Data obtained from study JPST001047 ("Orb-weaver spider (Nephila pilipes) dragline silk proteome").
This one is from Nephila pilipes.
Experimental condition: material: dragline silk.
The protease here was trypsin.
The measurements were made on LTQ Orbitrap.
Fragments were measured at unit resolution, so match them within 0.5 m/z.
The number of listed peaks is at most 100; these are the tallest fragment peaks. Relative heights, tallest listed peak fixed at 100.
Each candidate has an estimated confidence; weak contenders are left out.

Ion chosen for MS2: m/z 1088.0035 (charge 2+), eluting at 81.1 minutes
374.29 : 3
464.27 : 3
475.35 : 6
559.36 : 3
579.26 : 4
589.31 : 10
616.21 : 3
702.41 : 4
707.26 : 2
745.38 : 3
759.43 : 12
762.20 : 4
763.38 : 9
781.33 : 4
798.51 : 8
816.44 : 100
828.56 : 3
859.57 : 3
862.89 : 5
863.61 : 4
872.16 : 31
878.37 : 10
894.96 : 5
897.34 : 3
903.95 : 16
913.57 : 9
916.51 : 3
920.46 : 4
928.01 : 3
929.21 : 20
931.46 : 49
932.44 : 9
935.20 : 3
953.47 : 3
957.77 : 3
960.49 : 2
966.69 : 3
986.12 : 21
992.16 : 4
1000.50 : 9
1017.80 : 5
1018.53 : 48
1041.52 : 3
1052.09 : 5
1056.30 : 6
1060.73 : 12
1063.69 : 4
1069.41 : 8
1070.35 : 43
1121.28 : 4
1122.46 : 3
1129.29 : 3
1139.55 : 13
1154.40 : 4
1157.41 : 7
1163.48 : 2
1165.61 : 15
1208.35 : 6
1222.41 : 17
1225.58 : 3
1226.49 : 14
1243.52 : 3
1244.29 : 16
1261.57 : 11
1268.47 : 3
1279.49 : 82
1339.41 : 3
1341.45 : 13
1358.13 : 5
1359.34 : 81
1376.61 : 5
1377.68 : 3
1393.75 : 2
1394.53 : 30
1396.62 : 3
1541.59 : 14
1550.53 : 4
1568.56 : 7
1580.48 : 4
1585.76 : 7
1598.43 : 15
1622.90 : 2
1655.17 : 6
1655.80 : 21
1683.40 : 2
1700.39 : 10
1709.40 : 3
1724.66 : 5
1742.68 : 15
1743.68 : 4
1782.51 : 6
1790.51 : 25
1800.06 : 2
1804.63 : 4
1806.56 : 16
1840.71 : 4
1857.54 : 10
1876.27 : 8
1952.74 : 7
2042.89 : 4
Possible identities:
  GFLN[Deamidated]SGGFDGGFSN[Deamidated]GGLNTGGLK (prob. 95%)
PTMs: deamidation on N4 and deamidation on N14
Chemical formula: C95H139N25O34
Mass error: +0.4 ppm
Matched intensity: 71%
Bonds covered: 18 of 22
From protein: Uncharacterized protein (NPIL_72661, A0A8X6MMH5)
Residues: 221-243
Species: Nephila pilipes
Precursor neutral mass: 2173.992 Da
Assignments:
374.29 → y4
475.35 → y5
589.31 → y6
616.21 → b7-H2O
702.41 → y7
759.43 → y8
763.38 → b8-H2O
781.33 → b8
816.44 → y9
872.16 → y19²⁺
878.37 → b9-H2O
929.21 → y20²⁺
931.46 → y10
932.44 → y10+i
935.20 → b10-H2O
953.47 → b10
986.12 → y21²⁺
992.16 → b11-H2O
1000.50 → y11-H2O
1018.53 → y11
1139.55 → b12-H2O
1157.41 → b12
1165.61 → y12
1222.41 → y13
1226.49 → b13-H2O
1244.29 → b13
1261.57 → y14-H2O
1279.49 → y14
1341.45 → b14-H2O
1359.34 → b14
1376.61 → y15-H2O
1377.68 → y15-H2O+i
1394.53 → y15
1541.59 → y16
1568.56 → b17-H2O
1580.48 → y17-H2O
1598.43 → y17
1655.80 → y18
1700.39 → b18
1724.66 → y19-H2O
1742.68 → y19
1743.68 → y19+i
1857.54 → y20
1952.74 → y21-H2O